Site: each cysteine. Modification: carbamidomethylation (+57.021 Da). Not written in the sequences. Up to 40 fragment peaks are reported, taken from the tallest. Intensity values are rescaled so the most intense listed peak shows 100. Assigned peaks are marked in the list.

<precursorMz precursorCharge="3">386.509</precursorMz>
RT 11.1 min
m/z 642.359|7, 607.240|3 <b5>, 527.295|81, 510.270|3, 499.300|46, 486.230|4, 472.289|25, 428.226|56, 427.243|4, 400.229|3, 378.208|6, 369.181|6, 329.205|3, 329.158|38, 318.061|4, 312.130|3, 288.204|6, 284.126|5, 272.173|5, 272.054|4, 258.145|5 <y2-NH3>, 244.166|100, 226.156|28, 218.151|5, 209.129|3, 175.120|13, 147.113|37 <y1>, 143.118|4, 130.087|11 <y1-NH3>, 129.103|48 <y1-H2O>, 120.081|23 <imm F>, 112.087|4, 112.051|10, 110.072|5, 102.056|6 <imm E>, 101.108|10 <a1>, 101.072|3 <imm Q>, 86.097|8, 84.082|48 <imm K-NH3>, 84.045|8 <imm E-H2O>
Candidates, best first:
* KM[+15.9949]ESDFEQK: 90%
Bond coverage: 2 of 8 | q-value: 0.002 | Protein: Protein diaphanous homolog 1 (DIAPH1, O60610) | Species: Homo sapiens | Observed mass: 1156.505 Da | Order not shown by the fragments: K1-D5, F6-Q8

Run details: Biological source: Homo sapiens. The study maps proteins released by human myeloid cells undergoing TNF-induced apoptosis or necroptosis using label-free proteomics in time-course experiments. These runs are total proteomes of cells treated with vehicle, a caspase inhibitor, or TNF plus a SMAC mimetic for 1 to 7 hours. Digestion of the proteins employed trypsin. Note that fragmentation was by HCD.